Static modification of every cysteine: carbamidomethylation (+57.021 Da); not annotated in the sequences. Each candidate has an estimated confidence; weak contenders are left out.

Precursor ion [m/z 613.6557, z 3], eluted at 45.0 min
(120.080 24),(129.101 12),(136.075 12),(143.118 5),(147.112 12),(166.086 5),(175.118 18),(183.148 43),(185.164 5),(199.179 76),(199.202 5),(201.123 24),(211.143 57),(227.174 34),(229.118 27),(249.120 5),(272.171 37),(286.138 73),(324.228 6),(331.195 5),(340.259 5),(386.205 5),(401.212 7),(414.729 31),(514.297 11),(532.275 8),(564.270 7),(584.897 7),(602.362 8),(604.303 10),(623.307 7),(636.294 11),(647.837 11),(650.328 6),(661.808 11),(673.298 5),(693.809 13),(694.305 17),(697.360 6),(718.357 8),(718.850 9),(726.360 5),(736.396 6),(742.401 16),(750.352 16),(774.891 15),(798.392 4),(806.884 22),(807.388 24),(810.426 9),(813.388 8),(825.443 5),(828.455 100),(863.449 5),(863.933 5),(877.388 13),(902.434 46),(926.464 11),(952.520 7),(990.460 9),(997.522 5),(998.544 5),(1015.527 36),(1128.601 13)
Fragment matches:
| m/z | ion |
|---|---|
| 175.118 | y(1) |
| 877.388 | y(6) |
| 990.460 | y(7) |
| 564.270 | y(8)++ |
| 636.294 | y(10)++ |
| 693.809 | y(11)++ |
| 750.352 | y(12)++ |
| 806.884 | y(13)++ |
| 863.449 | y(14)++ |
| 227.174 | b(2) |
| 340.259 | b(3) |
| 650.328 | y(5)-CH4SO |
| 813.388 | y(6)-CH4SO |
| 661.808 | y(11)-CH4SO++ |
| 774.891 | y(13)-CH4SO++ |
| 798.392 | y(13)-NH3++ |
| 199.179 | a(2) |
| 286.138 | LDG internal |
| 136.075 | immonium Y |
| 694.305 | y(11)++ 13C |
| 807.388 | y(13)++ 13C |
Top candidate: LILLDGSHLYM(ox)QTYR
Match confidence: confident
Close rivals: -
Elemental formula: C83H131N21O24S
Monoisotopic mass: 1837.9397 Da
Cleavages seen: 9 of 14
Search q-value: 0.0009
Source protein: Fatty acid synthase (fasn-1, P91871)
Protein positions: 2440-2454
Organism: Caenorhabditis elegans
Order not shown by the fragments: G6-S7, Y10-Y14

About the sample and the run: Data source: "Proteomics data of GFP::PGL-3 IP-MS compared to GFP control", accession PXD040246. The specimen is from Caenorhabditis elegans. Experimental condition: material: embryos; treatment: heat stress (26 °C); extract: GFP-Trap immunoprecipitation. Protein cleavage by trypsin. Instrument: Orbitrap Exploris 480 (fragmentation by HCD).